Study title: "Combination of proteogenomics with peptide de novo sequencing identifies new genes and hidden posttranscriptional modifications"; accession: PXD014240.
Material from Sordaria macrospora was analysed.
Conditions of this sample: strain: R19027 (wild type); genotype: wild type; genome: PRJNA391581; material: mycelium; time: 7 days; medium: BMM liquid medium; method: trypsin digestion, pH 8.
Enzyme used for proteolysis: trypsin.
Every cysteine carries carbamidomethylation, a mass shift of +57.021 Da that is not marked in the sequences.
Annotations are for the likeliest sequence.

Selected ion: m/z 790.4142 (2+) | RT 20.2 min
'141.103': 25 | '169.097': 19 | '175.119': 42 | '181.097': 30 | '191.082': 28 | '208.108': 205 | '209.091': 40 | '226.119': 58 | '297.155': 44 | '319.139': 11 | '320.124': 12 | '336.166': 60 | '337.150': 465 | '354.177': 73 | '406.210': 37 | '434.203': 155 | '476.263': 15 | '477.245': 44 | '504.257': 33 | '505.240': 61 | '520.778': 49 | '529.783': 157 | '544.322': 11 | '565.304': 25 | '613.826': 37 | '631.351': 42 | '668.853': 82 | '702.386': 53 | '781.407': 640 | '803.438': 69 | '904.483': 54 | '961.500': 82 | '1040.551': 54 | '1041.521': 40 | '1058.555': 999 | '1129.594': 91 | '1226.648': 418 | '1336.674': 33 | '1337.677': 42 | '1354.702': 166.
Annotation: 175.119: y1 +R, 544.322: y4 +QQL, 631.351: y5 +S, 702.386: y6 +A, 803.438: y7 +T, 904.483: y8 +T, 961.500: y9 +G, 1058.555: y10 +P, 529.783: y10^2, 1129.594: y11 +A, 565.304: y11^2, 1226.648: y12 +P, 613.826: y12^2, 1354.702: y13 +Q, 226.119: b2 +QP, 354.177: b3 +Q, 1040.551: y10-H2O, 1041.521: y10-NH3, 520.778: y10-H2O^2, 1337.677: y13-NH3, 668.853: y13-H2O^2, 208.108: b2-H2O, 209.091: b2-NH3, 336.166: b3-H2O, 337.150: b3-NH3, 434.203: b4-NH3, 504.257: b5-H2O, 505.240: b5-NH3, 781.407: prec-H2O^2, 141.103: PA-CO internal, 169.097: PA internal, 297.155: QPA internal
Assignment: QPQPAPGTTASQQLR
Confidence: 99%
PTMs: none
Intensity explained: 95%
Backbone bonds with an ion: 11 of 14
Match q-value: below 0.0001
Protein: Uncharacterized protein (SMACR_07457, A0A8S8ZH71)
Residues: 1031-1045
Species: Sordaria macrospora
Precursor neutral mass: 1578.814 Da